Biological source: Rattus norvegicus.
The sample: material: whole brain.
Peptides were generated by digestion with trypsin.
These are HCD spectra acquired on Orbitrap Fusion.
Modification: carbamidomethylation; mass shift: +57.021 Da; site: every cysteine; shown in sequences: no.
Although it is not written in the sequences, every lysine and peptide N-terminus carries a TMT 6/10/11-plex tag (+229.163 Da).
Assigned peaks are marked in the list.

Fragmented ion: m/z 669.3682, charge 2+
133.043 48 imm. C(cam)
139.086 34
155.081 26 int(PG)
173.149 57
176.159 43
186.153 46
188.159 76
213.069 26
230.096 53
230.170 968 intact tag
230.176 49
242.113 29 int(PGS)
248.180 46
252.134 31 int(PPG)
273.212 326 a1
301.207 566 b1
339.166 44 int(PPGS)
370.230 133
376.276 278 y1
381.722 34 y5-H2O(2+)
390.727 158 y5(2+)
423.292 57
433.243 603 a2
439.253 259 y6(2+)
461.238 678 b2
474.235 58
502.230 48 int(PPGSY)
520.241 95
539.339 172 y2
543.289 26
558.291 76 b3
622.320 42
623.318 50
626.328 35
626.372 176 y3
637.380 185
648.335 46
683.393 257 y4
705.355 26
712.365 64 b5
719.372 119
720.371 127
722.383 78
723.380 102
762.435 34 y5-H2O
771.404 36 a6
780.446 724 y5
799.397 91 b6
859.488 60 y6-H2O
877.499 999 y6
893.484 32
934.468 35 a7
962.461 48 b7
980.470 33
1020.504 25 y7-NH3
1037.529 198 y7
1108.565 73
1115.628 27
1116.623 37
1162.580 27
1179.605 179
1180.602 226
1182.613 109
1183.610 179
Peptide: ACPPGSYK
Reliability: almost certain, 99%
Formula: C54[13C]8H98N12[15N]2O16S; Theoretical neutral mass: 1336.7215 Da; Intensity explained: 74%; Protein: Ephrin type-B receptor 3 (Ephb3, A6JS76); Location: 278-285; Observed mass: 1336.722 Da